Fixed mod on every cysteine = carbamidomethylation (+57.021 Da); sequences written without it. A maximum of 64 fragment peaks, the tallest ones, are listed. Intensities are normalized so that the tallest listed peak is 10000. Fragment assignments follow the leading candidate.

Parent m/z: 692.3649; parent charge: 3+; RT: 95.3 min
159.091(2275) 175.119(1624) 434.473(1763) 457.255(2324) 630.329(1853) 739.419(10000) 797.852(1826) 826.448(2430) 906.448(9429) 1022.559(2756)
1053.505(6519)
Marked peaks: 175.119: y1+ +R, 457.255: y4+ +PGQ, 739.419: y7+ +PGK, 826.448: y8+ +S, 1022.559: y10+ +PV, 630.329: b5+, 906.448: b7+ +FE, 1053.505: b8+ +F
First choice: TRFPQFEFPVSPGKPGQR (fairly confident, 90%)
Modified residues: none
Bond coverage: 7 of 17
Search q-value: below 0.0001
Protein's organism: Chlamydomonas reinhardtii

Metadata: The sample originates from Chlamydomonas reinhardtii. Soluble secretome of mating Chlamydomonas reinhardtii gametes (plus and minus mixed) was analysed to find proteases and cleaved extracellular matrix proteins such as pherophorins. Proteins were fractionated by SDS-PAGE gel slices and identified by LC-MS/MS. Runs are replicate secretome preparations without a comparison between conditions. Peptides were generated by digestion with trypsin. Tandem mass spectra were obtained on Orbitrap Fusion.